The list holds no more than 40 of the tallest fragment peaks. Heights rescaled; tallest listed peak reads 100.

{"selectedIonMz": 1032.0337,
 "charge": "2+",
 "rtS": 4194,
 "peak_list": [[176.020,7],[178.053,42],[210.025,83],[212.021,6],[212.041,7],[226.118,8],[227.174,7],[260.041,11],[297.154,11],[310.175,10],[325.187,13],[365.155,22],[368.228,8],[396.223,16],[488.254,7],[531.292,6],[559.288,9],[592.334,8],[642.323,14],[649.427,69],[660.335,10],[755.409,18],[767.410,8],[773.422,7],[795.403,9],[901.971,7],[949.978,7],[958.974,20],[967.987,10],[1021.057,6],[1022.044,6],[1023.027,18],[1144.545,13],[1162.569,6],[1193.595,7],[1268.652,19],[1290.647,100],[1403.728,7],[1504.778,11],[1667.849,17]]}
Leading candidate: APQVYTIPPPKEQMAKDK and a sodium ion in place of a proton (+21.982 Da), position not fixed by the fragments (confidence 0.40)
Identified fragments: int. PQ at 226.118; b_3 at 297.154; int. PQV at 325.187; a_4 at 368.228; b_4 at 396.223; a_5 at 531.292; b_5 at 559.288; b_6-18 at 642.323; b_6 at 660.335; b_7-18 at 755.409; b_7 at 773.422; b_17-18^2+ at 949.978; b_17^2+ at 958.974; p-18^2+ at 1023.027; y_10 at 1193.595; y_11 at 1290.647; y_12 at 1403.728; y_13 at 1504.778; y_14 at 1667.849

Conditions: Organisms in this study: Homo sapiens and Mus musculus. For digestion, trypsin was used. The instrument used was Q Exactive.